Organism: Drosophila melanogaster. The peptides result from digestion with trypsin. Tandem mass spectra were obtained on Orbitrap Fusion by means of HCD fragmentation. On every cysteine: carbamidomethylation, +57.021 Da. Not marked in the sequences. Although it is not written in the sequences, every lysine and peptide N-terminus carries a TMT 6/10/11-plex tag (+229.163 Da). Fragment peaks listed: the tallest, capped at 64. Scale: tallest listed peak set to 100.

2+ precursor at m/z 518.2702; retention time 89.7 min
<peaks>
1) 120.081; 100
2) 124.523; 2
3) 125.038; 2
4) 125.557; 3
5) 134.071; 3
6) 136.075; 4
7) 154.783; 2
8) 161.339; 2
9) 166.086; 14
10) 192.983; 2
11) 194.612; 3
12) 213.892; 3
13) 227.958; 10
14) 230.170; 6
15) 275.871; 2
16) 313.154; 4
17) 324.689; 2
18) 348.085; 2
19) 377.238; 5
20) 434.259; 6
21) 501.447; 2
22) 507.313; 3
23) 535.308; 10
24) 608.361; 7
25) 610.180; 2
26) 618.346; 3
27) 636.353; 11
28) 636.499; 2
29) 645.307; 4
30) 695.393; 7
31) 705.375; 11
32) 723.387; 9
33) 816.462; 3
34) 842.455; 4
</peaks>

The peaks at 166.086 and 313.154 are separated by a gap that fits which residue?
gap=147.068; residue=phenylalanine (F); residue mass=147.068

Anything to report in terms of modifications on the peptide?
Modifications to report: none.

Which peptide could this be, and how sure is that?
FGTTSFF
Confidence: 99%
Alternatives: nothing close

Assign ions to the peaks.
120.081 = imm(F), 166.086 = y1+, 230.170 = intact tag, 313.154 = y2+, 377.238 = b1+, 434.259 = b2+, 507.313 = a3+, 535.308 = b3+, 608.361 = a4+, 618.346 = b4-H2O+, 636.353 = b4+, 695.393 = a5+, 705.375 = b5-H2O+, 723.387 = b5+

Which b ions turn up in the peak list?
b1, b2, b3, b4 and b5.

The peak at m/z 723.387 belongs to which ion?
Identity of m/z 723.387: b5+ - the first 5 residues (FGTTS), charge 1+.

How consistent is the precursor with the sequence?
Theory gives m/z 518.2711; the error is then -1.7 ppm.

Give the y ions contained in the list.
y1 and y2.